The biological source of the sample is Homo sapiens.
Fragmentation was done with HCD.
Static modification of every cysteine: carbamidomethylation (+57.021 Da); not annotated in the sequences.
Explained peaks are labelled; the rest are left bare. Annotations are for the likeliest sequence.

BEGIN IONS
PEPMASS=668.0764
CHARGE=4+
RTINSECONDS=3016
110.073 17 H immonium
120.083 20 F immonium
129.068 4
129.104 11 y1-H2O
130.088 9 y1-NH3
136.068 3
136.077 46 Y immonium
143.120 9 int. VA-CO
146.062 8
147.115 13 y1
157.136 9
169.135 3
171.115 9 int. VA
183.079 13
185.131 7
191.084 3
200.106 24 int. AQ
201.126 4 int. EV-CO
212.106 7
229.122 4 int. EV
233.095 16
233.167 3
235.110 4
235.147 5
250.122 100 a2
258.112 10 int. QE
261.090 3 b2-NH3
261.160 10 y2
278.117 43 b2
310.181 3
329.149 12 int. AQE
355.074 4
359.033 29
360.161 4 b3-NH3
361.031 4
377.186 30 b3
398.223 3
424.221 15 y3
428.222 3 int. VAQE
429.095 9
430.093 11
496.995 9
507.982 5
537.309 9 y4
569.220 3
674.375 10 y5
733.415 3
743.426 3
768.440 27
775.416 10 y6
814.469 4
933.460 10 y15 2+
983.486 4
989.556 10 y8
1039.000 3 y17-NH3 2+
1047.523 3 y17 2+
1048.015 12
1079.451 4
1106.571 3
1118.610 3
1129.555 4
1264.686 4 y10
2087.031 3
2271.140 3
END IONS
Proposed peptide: NYVAQEVDDYHAFQTLTHIYNK
Probability: 0.99
Formula: C121H173N31O38; Calculated mass: 2668.2558 Da; Matched intensity: 66%; From protein: UDP-glucose:glycoprotein glucosyltransferase 1 (UGGT1, Q9NYU2); Taxon: Homo sapiens; Order not shown by the fragments: N1-Y2, A4-Q5, E6-V7, D8-A12, F13-Q14, T15-L16